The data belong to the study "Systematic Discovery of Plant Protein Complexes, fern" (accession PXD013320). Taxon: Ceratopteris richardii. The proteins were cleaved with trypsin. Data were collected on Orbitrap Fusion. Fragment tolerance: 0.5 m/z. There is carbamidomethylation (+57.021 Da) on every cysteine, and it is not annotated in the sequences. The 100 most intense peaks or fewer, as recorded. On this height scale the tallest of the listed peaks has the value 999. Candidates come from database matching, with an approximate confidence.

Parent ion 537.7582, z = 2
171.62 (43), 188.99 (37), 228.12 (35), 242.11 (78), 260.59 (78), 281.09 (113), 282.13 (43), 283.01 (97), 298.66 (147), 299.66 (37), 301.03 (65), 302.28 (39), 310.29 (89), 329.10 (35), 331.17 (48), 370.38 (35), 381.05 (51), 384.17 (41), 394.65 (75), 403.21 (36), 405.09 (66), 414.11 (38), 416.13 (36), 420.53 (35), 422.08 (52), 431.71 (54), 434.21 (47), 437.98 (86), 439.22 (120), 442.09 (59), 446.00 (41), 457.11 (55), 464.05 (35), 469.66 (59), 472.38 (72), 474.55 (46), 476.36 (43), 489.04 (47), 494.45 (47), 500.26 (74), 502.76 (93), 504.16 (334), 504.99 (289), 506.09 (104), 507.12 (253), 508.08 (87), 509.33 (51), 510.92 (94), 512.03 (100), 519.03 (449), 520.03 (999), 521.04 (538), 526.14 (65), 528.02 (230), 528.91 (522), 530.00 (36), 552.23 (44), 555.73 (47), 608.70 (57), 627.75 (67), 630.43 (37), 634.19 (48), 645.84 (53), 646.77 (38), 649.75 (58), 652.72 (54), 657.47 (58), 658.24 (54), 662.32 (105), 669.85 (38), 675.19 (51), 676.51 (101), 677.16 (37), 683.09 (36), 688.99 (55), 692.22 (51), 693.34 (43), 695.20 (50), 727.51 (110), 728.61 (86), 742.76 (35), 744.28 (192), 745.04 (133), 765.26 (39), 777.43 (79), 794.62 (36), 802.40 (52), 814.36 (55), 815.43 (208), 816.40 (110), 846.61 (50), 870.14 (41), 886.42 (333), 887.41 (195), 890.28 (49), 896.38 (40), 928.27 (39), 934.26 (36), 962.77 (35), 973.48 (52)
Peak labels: 310.29 y2 +YK, 381.05 y3 +A, 528.02 y4 +F, 744.28 y6 +SE, 815.43 y7 +A, 886.42 y8 +A, 973.48 y9 +S, 188.99 b2 +TS, 331.17 b4 +AA, 765.26 b8, 928.27 b9 +Y, 242.11 b3-H2O, 528.91 precursor-H2O 2+, 816.40 y7 13C, 887.41 y8 13C
Ranking: {"TSAASEFAYK": "99%"}
Modifications: none; Error: -1.0 ppm; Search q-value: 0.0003; Source protein: Mitochondrial ATP synthase subunit G protein (KP509_13G090400, A0A8T2TK32); Location: 12-21; Taxon: Ceratopteris richardii; Residues the ladder does not order: S5-E6